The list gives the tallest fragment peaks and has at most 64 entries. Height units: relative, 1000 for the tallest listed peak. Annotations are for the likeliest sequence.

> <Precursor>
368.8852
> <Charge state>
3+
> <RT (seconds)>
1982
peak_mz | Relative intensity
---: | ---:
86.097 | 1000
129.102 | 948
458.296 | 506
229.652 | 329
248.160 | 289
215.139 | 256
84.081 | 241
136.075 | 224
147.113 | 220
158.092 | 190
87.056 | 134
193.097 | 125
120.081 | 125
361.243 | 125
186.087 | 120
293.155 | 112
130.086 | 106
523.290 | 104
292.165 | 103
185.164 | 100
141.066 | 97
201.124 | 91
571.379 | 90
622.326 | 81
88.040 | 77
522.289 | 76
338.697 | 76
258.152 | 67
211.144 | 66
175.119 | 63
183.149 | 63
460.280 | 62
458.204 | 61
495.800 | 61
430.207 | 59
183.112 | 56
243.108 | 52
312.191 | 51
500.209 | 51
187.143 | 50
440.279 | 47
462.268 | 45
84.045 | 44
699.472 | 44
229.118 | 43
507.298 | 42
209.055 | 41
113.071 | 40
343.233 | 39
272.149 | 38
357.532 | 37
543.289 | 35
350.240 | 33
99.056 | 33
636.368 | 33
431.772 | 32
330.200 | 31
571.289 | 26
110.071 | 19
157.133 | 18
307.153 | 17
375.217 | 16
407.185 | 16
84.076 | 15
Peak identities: {"84.081": "imm K-NH3", "86.097": "imm L/I", "87.056": "a1", "129.102": "y1-H2O", "130.086": "y1-NH3", "136.075": "imm Y", "147.113": "y1", "158.092": "a2", "183.149": "internal IP-CO", "186.087": "b2", "187.143": "internal LT-CO", "211.144": "internal IP", "215.139": "internal LT", "229.652": "y4++", "243.108": "b3", "248.160": "y2", "292.165": "internal YK", "312.191": "internal PLT", "343.233": "y3-H2O", "350.240": "y6++", "361.243": "y3", "431.772": "y7++", "440.279": "y4-H2O", "458.296": "y4", "460.280": "y8++", "462.268": "internal GYKI", "495.800": "y9++", "571.379": "y5", "699.472": "y6"}
Proposed sequence: NAGYKIPLTK
Probability correct: 0.99
Also possible: none
Modifications: none | Formula: C51H85N13O14 | Monoisotopic mass: 1103.6339 Da | Precursor mass error: -0.1 ppm | Intensity explained: 74% | Bonds covered: 9 of 9

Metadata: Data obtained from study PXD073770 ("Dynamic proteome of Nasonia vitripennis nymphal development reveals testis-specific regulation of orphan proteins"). Organism(s): Nasonia vitripennis. Proteolysis was carried out with trypsin. MS used: Q Exactive HF.